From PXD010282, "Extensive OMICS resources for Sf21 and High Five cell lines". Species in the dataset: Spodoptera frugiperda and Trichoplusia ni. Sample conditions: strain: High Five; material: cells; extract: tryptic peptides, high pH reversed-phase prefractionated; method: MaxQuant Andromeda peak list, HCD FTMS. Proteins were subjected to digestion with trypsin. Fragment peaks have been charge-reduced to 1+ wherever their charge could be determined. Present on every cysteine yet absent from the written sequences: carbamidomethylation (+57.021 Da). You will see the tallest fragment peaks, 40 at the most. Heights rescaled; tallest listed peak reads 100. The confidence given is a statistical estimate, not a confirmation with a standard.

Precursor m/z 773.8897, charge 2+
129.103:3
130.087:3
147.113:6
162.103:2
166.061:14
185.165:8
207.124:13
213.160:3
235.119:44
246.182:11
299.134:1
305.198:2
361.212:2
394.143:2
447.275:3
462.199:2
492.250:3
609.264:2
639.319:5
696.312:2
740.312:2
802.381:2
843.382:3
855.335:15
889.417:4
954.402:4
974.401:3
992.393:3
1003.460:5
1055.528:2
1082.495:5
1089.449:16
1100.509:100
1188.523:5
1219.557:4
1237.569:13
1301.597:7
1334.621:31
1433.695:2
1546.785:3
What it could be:
  LVPHPNSYFMDVK | very strong
PTMs: none; Theoretical neutral mass: 1545.7650 Da; Share of listed intensity explained: 81%; Measured neutral mass: 1545.765 Da
Peaks accounted for:
129.10: y1-H2O
130.09: y1-NH3
147.11: y1
185.17: a2
207.12: internal PH-CO
213.16: b2
235.12: internal PH
246.18: y2
299.13: internal PNS
361.21: y3
394.14: internal FMD
447.28: b4
462.20: internal PNSY
492.25: y4
609.26: internal PNSYF
639.32: y5
696.31: internal PHPNSY
740.31: internal PNSYFM
802.38: y6
889.42: y7
1003.46: y8
1055.53: b9
1082.50: y9-H2O
1100.51: y9
1219.56: y10-H2O
1237.57: y10
1301.60: b11
1334.62: y11
1433.70: y12
1546.79: precursor